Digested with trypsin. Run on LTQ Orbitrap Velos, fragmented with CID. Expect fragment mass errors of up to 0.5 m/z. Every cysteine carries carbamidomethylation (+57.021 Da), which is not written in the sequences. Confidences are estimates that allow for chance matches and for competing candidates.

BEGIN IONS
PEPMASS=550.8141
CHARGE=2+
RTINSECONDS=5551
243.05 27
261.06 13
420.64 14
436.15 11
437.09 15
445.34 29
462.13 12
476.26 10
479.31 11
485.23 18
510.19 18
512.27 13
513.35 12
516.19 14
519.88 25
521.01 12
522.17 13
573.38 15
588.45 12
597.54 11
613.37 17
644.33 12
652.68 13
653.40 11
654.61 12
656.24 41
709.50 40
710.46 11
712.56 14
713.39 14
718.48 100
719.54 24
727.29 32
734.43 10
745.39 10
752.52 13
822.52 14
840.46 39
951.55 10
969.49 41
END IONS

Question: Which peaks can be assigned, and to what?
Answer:
- 261.06: y2 +EL
- 445.34: y4 +AL
- 573.38: y5 +Q
- 644.33: y6 +A
- 745.39: y7 +T
- 243.05: b2 +EI
- 656.24: b6
- 727.29: b7 +A
- 840.46: b8 +L
- 969.49: b9 +E
- 510.19: b5-18
- 822.52: b8-18
- 951.55: b9-18

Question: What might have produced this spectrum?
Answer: EILTAQALEL
Conf.: 99%

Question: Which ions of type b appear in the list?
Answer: b2, b6, b7, b8 and b9.

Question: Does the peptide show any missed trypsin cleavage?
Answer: Missed cleavages: none.

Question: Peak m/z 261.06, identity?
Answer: The peak at m/z 261.06 is assigned to y2, which represents the last 2 residues (EL), charge 1+.

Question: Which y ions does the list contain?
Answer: y2, y4, y5, y6 and y7.